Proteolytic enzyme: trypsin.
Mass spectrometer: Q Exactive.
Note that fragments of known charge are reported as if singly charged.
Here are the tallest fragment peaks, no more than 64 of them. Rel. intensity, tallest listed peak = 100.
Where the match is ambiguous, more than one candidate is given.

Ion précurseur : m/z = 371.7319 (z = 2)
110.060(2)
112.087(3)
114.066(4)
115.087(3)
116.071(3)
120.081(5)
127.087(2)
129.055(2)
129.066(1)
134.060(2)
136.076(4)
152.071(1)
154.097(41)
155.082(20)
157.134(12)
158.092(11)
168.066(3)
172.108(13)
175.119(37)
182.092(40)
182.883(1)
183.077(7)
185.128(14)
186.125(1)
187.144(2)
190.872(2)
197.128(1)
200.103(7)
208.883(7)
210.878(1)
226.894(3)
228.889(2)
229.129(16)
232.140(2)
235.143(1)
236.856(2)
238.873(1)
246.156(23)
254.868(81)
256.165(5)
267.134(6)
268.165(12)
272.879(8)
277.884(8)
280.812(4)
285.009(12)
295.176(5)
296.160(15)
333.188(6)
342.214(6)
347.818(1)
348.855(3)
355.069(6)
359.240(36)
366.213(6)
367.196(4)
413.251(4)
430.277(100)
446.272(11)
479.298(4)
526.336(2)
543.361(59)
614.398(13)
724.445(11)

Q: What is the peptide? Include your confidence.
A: QAIALAR, 99%

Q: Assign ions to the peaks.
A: {"imm(R-NH3)": 112.087, "AI-CO internal": 157.134, "y1-NH3": 158.092, "a2": 172.108, "y1": 175.119, "b2-H2O": 182.092, "b2-NH3": 183.077, "AI internal": 185.128, "b2": 200.103, "y2-NH3": 229.129, "y2": 246.156, "AIA internal": 256.165, "b3-H2O": 295.176, "b3-NH3": 296.160, "y3-NH3": 342.214, "y3": 359.240, "b4-H2O": 366.213, "b4-NH3": 367.196, "y4-NH3": 413.251, "y4": 430.277, "b5-H2O": 479.298, "y5-NH3": 526.336, "y5": 543.361, "y6": 614.398}

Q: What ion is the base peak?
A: m/z 430.277 is due to y4, that is, the last 4 residues (ALAR), charge 1+.

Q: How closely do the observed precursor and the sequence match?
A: That is an error of -0.6 ppm, since the calculated m/z is 371.7321.